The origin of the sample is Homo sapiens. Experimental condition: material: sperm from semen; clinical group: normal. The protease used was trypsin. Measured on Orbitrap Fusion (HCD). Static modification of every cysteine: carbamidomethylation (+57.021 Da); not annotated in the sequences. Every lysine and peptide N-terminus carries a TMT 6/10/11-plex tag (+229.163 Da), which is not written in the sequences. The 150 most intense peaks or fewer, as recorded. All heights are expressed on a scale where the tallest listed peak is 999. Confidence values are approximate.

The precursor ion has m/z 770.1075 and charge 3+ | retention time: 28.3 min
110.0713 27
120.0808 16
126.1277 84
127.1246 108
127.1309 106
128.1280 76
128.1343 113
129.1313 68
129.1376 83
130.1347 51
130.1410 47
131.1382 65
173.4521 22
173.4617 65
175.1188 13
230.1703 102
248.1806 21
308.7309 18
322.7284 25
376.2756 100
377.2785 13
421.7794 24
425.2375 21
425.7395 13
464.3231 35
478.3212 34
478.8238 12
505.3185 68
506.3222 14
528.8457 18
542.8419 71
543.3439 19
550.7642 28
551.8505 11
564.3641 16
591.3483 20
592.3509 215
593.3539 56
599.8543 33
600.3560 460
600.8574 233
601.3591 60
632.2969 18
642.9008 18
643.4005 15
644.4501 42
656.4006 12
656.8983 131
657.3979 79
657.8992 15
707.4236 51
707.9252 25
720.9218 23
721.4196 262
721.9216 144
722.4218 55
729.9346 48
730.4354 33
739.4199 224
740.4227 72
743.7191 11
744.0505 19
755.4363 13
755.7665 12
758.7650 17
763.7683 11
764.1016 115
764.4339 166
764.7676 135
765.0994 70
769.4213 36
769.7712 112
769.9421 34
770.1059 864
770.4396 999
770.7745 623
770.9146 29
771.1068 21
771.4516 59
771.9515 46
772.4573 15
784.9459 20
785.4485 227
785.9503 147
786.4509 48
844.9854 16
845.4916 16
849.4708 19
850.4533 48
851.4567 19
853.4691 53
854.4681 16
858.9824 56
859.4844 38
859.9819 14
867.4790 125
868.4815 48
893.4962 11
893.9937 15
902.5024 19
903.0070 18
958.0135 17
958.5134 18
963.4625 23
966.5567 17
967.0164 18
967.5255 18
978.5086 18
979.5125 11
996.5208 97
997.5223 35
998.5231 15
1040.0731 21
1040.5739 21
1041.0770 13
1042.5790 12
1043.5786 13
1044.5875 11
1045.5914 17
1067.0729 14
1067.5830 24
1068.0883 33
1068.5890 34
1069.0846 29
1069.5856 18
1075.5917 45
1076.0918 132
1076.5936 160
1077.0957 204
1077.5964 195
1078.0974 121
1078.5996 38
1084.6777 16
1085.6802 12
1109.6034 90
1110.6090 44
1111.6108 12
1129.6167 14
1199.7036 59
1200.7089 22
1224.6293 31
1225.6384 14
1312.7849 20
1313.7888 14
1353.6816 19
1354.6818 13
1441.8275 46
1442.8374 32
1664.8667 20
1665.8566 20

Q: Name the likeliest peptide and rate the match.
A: GKPTLEDLEQFSEK (prob. 99%)

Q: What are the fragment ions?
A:
120.0808,imm F
126.1277,reporter
127.1246,reporter
127.1309,reporter
128.1280,reporter
128.1343,reporter
129.1313,reporter
129.1376,reporter
130.1347,reporter
130.1410,reporter
131.1382,reporter
230.1703,intact tag
322.7284,b2++
376.2756,y1+
377.2785,y1+ isotope
421.7794,b4++
425.2375,y5-H2O++
425.7395,y5-H2O++ isotope
478.3212,b5++
478.8238,b5++ isotope
505.3185,y2+
506.3222,y2+ isotope
542.8419,b6++
543.3439,b6++ isotope
591.3483,b7-H2O++
592.3509,y3+
593.3539,y3+ isotope
600.3560,b7++
600.8574,b7++ isotope
601.3591,b7++ 2nd isotope
644.4501,b2+
656.8983,b8++
657.3979,b8++ isotope
657.8992,b8++ 2nd isotope
721.4196,b9++
721.9216,b9++ isotope
722.4218,b9++ 2nd isotope
739.4199,y4+
740.4227,y4+ isotope
764.1016,p-H2O+++
764.4339,p-H2O+++ isotope
764.7676,p-H2O+++ 2nd isotope
765.0994,p-H2O+++ 3rd isotope
770.1059,p+++
770.4396,p+++ isotope
770.7745,p+++ 2nd isotope
771.1068,p+++ 3rd isotope
785.4485,b10++
785.9503,b10++ isotope
786.4509,b10++ 2nd isotope
849.4708,y5-H2O+
850.4533,y5-NH3+
851.4567,y5-NH3+ isotope
858.9824,b11++
859.4844,b11++ isotope
859.9819,b11++ 2nd isotope
867.4790,y5+
868.4815,y5+ isotope
893.4962,b12-H2O++
893.9937,b12-NH3++
902.5024,b12++
903.0070,b12++ isotope
958.0135,b13-H2O++
958.5134,b13-H2O++ isotope
967.0164,b13++
967.5255,b13++ isotope
978.5086,y6-H2O+
979.5125,y6-H2O+ isotope
996.5208,y6+
997.5223,y6+ isotope
998.5231,y6+ 2nd isotope
1084.6777,b6+
1085.6802,b6+ isotope
1109.6034,y7+
1110.6090,y7+ isotope
1111.6108,y7+ 2nd isotope
1199.7036,b7+
1200.7089,b7+ isotope
1224.6293,y8+
1225.6384,y8+ isotope
1312.7849,b8+
1313.7888,b8+ isotope
1353.6816,y9+
1354.6818,y9+ isotope
1441.8275,b9+
1442.8374,b9+ isotope
1664.8667,y12+
1665.8566,y12+ isotope

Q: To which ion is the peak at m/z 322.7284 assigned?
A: The m/z 322.7284 peak is b2++, meaning the first 2 residues (GK), charge 2+.

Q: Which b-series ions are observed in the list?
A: b2, b4, b5, b6, b7, b8, b9, b10, b11, b12 and b13.